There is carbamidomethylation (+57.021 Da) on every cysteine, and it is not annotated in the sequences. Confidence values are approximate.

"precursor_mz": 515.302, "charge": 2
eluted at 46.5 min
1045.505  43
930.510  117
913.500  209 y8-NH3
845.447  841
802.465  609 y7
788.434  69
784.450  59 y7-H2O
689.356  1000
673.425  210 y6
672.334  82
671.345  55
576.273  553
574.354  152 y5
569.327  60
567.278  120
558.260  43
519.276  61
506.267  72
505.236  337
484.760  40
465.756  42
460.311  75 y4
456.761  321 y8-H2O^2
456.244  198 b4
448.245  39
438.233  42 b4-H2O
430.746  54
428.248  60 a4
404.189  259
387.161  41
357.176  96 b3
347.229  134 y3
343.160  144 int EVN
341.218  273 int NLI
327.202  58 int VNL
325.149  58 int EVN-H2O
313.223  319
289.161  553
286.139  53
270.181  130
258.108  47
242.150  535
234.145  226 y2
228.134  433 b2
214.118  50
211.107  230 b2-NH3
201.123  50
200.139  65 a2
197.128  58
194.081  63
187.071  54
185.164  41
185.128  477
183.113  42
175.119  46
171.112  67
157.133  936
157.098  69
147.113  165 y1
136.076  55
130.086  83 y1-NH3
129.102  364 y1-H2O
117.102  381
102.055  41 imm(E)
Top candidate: VQEVNLISK 0.99
Modifications: none; Elemental formula: C45H80N12O15; Calculated monoisotopic mass: 1028.5866 Da; Backbone bonds with an ion: 7 of 8; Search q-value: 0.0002; Precursor neutral mass: 1028.589 Da; Order not shown by the fragments: V1-Q2

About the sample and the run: This one is from Marchantia polymorpha. Experimental condition: run type: fraction series; material: thallus with rhizoids; pooled conditions: Tak-1, Tak-2, Mpfer-1, Mpmri-1; extract: strong cation exchange fractionation; fraction: SCX fraction 5. The proteins were cleaved with trypsin. Run on Q Exactive Plus, fragmented with HCD.